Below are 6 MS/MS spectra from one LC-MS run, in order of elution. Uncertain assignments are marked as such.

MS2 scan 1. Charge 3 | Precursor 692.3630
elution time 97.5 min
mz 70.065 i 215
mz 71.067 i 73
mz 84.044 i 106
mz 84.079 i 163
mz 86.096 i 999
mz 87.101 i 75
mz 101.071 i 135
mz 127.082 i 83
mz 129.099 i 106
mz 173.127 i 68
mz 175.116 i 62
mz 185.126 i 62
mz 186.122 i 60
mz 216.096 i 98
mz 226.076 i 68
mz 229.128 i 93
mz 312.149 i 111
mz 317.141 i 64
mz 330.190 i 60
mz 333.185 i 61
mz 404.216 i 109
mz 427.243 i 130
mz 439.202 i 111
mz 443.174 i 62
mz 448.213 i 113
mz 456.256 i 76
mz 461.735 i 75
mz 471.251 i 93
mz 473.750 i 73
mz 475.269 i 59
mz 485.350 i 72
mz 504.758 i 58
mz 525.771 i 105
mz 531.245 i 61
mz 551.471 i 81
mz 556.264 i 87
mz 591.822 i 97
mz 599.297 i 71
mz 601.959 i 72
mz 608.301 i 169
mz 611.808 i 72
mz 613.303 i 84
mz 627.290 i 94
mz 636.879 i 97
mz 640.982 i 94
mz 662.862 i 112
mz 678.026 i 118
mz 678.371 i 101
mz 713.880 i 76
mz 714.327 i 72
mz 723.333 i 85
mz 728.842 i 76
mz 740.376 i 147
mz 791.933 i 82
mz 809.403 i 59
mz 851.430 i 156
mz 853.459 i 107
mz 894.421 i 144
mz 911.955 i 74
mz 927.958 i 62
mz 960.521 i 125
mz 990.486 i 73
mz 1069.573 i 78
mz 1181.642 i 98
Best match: LPTDEALLSQIK[+43.0058]DGFAEGK
Posterior probability: 40%
Assigned peaks:
- 404.22: y4
- 608.30: y6
- 723.33: y7
- 894.42: y8
- 611.81: y11^2
- 556.26: b5
- 627.29: b6
- 740.38: b7
- 853.46: b8
- 1181.64: b11
- 186.12: y2-H2O
- 439.20: y8-NH3^2
- 990.49: y9-NH3
- 927.96: b17-NH3^2
- 443.17: int. PTDE
- 70.07: P immonium
- 84.04: E-H2O immonium
- 86.10: L/I immonium
- 101.07: Q immonium
- 87.10: L/I immonium iso1

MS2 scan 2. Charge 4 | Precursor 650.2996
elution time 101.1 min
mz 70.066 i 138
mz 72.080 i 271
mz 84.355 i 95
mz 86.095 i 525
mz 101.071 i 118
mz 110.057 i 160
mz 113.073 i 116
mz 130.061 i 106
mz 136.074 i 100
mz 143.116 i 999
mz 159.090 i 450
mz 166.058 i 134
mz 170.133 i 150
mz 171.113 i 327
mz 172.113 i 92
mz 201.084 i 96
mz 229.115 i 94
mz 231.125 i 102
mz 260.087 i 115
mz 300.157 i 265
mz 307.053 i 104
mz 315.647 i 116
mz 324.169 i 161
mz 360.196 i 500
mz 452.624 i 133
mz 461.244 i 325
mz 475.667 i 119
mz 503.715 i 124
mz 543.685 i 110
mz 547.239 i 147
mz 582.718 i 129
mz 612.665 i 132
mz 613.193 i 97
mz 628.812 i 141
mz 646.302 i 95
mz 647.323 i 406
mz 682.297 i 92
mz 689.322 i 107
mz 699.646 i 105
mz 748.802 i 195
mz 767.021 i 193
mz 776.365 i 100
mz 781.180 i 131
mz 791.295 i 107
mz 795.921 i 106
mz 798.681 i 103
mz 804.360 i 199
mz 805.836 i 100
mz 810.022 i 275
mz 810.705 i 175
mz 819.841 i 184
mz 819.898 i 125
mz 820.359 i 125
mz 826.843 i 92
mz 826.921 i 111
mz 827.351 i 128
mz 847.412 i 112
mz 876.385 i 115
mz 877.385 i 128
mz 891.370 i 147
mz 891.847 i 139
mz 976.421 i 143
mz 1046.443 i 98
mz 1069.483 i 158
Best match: AVELDTESDGAEIQAALAEWTGQR + a potassium ion in place of a proton (+37.956 Da) (site open)
Posterior probability: 40%
Assigned peaks:
- 360.20: y3
- 461.24: y4
- 231.13: y4^2
- 647.32: y5
- 324.17: y5^2
- 776.37: y6
- 847.41: y7
- 819.90: y15^2
- 877.39: y16^2
- 171.11: b2
- 300.16: b3
- 976.42: y18-H2O^2
- 143.12: a2
- 260.09: int. SDG
- 72.08: V immonium
- 86.10: L/I immonium
- 101.07: Q immonium
- 159.09: W immonium

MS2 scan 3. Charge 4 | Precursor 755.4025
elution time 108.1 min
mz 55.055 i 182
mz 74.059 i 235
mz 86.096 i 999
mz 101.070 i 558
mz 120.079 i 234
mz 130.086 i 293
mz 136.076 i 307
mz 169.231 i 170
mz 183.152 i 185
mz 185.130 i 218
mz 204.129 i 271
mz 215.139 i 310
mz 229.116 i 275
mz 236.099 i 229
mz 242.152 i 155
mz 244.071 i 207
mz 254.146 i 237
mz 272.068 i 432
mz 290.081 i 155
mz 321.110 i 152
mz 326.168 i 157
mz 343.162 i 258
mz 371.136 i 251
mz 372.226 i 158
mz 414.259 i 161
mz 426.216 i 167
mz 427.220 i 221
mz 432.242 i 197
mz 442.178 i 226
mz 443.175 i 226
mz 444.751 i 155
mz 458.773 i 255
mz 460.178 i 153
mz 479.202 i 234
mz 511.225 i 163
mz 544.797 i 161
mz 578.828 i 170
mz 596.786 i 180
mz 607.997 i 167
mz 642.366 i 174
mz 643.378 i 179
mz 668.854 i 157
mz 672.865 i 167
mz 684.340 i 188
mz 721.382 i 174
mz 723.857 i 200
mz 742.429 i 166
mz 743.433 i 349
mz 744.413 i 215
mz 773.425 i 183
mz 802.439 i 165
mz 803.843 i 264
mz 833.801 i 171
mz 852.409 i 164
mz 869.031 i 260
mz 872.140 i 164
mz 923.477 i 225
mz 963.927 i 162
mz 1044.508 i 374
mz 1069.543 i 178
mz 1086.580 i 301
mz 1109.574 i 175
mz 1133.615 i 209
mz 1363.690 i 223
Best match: EC[+57.0215]VALLLEHGAAVTLQNLDGK[+43.0058]TPIDVAK
Posterior probability: 35%
Assigned peaks:
- 74.06: y1^2
- 432.24: y4
- 642.37: y6
- 743.43: y7
- 372.23: y7^2
- 1086.58: y10
- 721.38: y13^2
- 290.08: b2
- 460.18: b4
- 1363.69: b13
- 130.09: y1-NH3
- 1069.54: y10-NH3
- 272.07: b2-H2O
- 371.14: b3-H2O
- 442.18: b4-H2O
- 723.86: b14-H2O^2
- 1044.51: b20-NH3^2
- 326.17: int. PID
- 343.16: int. NLD
- 86.10: L/I immonium
- 101.07: Q immonium

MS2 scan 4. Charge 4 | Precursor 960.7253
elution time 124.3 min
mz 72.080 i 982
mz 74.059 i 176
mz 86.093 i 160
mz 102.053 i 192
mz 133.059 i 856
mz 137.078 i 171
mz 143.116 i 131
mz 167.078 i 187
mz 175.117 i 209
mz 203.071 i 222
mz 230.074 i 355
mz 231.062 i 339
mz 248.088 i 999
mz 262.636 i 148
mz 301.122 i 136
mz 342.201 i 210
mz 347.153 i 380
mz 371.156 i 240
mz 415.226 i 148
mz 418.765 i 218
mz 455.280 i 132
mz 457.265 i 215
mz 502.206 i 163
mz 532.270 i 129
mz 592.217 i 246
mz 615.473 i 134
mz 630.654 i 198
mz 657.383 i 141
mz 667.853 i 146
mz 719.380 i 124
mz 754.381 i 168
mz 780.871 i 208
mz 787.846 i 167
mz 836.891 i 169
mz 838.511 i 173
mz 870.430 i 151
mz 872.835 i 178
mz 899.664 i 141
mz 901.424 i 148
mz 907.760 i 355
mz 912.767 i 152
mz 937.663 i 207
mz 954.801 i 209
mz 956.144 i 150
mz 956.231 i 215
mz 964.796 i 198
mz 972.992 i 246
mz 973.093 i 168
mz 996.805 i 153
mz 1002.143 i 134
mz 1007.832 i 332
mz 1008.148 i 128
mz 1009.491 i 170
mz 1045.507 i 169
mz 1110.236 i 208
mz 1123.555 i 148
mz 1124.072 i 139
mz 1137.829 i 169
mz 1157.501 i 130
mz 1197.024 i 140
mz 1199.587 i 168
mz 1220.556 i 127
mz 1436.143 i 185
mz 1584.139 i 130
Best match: SDVPQGGLANVAATVMNLHGLEAPSNYETTLIEVVDN picked at isotope +1
Posterior probability: 20%
Alternative assignments: SDVPQGGLAN[+0.9840]VAATVMNLHGLEAPSNYETTLIEVVDN (10%); SDVPQGGLANVAATVMNLHGLEAPSN[+0.9840]YETTLIEVVDN (10%); SDVPQGGLANVAATVMN[+0.9840]LHGLEAPSNYETTLIEVVDN (10%)
Assigned peaks for the leading candidate:
- 133.06: y1
- 248.09: y2
- 347.15: y3
- 1123.56: b23^2
- 230.07: y2-H2O
- 231.06: y2-NH3
- 342.20: int. IEV
- 455.28: int. LIEV
- 457.27: int. TLIE
- 72.08: V immonium
- 74.06: T immonium
- 102.05: E immonium

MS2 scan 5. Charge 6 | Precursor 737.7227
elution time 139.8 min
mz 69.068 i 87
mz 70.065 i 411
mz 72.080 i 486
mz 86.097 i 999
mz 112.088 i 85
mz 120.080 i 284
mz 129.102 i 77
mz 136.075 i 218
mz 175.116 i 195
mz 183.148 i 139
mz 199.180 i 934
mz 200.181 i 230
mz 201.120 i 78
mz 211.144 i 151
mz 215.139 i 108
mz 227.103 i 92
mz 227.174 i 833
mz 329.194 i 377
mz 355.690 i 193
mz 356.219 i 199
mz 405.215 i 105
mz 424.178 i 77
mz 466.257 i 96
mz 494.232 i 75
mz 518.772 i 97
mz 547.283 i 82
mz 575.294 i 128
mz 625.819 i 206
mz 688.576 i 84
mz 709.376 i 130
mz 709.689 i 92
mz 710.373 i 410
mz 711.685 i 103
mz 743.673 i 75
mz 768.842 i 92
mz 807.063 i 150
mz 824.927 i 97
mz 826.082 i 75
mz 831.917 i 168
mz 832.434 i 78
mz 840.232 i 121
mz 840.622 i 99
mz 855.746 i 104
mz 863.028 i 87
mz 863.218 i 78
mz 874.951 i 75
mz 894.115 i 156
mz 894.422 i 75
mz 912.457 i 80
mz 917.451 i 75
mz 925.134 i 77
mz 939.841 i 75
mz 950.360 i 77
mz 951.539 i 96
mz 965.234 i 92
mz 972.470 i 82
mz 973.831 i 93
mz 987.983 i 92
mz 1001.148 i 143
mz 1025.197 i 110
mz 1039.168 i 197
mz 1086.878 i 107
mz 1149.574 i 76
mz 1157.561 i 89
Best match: LLEPIKEQFPIISYADFYQLAGVVAVEVTGGPEVPFHPGR + a potassium ion in place of a proton (+37.956 Da) (site open)
Posterior probability: 40%
Assigned peaks:
- 175.12: y1
- 329.19: y3
- 466.26: y4
- 710.37: y6
- 355.69: y6^2
- 1149.57: y11
- 575.29: y11^2
- 625.82: y12^2
- 824.93: y16^2
- 917.45: y26^3
- 1157.56: y32^3
- 227.17: b2
- 356.22: b3
- 951.54: b8
- 199.18: a2
- 183.15: int. PI-CO
- 211.14: int. PI
- 227.10: int. EP
- 405.22: int. YQL
- 70.07: P immonium
- 72.08: V immonium
- 86.10: L/I immonium
- 112.09: R-NH3 immonium
- 120.08: F immonium
- 136.08: Y immonium

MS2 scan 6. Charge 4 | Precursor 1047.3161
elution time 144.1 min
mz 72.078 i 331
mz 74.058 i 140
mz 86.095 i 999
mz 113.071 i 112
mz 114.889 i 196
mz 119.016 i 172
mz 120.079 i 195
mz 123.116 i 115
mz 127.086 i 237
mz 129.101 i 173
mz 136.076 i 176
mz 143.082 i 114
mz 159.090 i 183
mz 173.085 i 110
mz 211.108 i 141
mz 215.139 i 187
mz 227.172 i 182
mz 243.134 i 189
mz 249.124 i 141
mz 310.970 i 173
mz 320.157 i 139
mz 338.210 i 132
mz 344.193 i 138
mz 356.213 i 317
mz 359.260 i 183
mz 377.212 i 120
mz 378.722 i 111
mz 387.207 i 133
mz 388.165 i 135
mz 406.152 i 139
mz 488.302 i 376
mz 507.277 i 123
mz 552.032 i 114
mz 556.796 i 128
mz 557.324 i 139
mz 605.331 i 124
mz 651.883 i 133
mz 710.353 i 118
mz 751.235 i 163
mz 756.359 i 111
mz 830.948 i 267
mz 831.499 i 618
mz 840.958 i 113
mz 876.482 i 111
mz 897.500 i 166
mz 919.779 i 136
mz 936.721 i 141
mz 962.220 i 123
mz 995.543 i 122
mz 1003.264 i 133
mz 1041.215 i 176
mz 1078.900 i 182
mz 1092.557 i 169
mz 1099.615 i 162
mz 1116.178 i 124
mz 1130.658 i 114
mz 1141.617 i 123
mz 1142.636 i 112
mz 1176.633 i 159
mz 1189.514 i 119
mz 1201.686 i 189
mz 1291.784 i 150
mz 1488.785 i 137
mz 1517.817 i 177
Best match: ELLFTAPGALQYLSGVILFEETLYQSTAAGK[+43.0058]PFVEVLK
Posterior probability: 35%
Assigned peaks:
- 359.26: y3
- 488.30: y4
- 831.50: y7
- 1130.66: y10
- 1201.69: y11
- 651.88: y12^2
- 1517.82: y14
- 840.96: y15^2
- 897.50: y16^2
- 243.13: b2
- 356.21: b3
- 1141.62: b11
- 129.10: y1-H2O
- 557.32: y10-NH3^2
- 338.21: b3-H2O
- 995.54: b10-H2O
- 215.14: a2
- 143.08: int. AA
- 249.12: int. FT
- 320.16: int. FTA
- 344.19: int. PFV
- 72.08: V immonium
- 86.10: L/I immonium
- 120.08: F immonium
- 136.08: Y immonium

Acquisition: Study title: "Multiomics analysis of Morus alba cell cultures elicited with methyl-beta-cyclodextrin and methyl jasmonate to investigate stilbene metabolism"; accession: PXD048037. The sample material stems from Morus alba. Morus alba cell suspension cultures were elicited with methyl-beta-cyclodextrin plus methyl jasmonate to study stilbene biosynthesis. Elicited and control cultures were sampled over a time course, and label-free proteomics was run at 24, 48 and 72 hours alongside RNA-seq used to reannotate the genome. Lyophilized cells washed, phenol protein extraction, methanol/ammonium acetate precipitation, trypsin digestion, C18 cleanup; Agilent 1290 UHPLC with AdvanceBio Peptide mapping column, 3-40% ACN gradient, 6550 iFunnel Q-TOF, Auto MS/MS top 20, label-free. Sample conditions: material: suspension culture cells; extract: total protein, phenol extraction, tryptic digest. Protein digestion was performed with trypsin. Spectra were recorded on 6550 iFunnel Q-TOF LC/MS using CID fragmentation.